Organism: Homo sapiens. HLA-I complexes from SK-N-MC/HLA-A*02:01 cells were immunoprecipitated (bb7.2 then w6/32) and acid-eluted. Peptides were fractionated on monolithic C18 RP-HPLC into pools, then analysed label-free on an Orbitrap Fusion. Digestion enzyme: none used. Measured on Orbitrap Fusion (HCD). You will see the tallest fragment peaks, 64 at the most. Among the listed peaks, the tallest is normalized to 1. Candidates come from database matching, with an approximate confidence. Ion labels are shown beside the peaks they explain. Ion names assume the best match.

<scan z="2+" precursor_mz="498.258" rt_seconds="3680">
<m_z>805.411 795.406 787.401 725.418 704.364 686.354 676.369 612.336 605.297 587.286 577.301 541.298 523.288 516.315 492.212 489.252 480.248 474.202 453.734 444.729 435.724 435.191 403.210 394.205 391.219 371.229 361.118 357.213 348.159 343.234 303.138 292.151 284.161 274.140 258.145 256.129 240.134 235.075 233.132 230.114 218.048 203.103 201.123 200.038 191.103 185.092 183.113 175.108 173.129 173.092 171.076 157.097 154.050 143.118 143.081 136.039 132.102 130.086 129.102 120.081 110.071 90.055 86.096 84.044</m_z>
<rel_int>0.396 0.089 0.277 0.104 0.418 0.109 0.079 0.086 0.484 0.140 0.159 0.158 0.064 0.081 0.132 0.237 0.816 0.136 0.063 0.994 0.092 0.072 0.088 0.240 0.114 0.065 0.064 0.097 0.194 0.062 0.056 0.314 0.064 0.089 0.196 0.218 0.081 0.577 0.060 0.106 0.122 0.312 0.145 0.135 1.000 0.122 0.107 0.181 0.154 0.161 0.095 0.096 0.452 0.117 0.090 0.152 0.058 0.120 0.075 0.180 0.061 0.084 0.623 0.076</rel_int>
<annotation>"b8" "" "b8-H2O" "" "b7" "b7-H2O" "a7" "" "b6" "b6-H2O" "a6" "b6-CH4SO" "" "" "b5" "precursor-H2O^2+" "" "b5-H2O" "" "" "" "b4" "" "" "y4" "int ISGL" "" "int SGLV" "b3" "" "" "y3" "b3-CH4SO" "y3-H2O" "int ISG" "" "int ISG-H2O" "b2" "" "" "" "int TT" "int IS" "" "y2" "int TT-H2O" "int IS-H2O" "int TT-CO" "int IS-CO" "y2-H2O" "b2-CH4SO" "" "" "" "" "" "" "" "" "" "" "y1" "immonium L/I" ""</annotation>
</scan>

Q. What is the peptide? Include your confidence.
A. SM(+15.99)ISGLVTTA
ID confidence: 99%
Could also be: -

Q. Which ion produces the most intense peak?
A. At m/z 191.103 the ion is y2, which denotes the last 2 residues (TA), charge 1+.

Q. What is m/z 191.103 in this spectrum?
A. m/z 191.103 is y2: the last 2 residues (TA), charge 1+.